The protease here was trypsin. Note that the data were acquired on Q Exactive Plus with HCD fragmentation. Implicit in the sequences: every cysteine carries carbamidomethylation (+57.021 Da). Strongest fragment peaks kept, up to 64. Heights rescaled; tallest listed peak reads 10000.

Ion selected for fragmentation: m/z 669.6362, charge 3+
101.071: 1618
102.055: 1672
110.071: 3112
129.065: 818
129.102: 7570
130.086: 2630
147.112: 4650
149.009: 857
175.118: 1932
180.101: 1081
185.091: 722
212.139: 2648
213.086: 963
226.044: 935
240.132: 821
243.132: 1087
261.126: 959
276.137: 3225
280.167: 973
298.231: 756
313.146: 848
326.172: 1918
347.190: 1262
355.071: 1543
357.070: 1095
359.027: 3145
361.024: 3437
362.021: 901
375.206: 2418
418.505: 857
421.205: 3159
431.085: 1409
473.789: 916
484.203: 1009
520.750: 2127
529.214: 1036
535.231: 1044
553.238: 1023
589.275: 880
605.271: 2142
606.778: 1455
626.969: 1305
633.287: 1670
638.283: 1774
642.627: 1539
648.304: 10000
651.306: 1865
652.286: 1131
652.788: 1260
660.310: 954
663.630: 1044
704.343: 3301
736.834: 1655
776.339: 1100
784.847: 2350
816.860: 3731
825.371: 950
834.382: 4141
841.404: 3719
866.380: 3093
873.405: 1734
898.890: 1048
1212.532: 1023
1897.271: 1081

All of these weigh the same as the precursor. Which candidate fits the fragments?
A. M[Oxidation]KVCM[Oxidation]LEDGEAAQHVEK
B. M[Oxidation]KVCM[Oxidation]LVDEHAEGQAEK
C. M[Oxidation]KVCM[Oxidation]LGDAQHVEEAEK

It's C: M[Oxidation]KVCM[Oxidation]LGDAQHVEEAEK. Ion matches (b and y): 9 for A, 11 for B and 17 for C.

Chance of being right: 99%
Labelled peaks: y1 at 147.112 | y3 at 347.190 | y5 at 605.271 | y6 at 704.343 | y7 at 841.404 | y7(2+) at 421.205 | y9(2+) at 520.750 | y11 at 1212.532 | y11(2+) at 606.778 | y13(2+) at 736.834 | y14(2+) at 816.860 | b2 at 276.137 | b3 at 375.206 | b4 at 535.231 | b8(2+) at 484.203 | b11(2+) at 652.286 | b15(2+) at 866.380 | y1-H2O at 129.102 | y1-NH3 at 130.086 | y14-CH4SO(2+) at 784.847 | b2-CH4SO at 212.139 | precursor-CH4SO(3+) at 648.304 | precursor-H2O(3+) at 663.630 | int. M[Oxidation]L at 261.126 | Q immonium at 101.071 | E immonium at 102.055 | H immonium at 110.071 | b11(2+) isotope at 652.788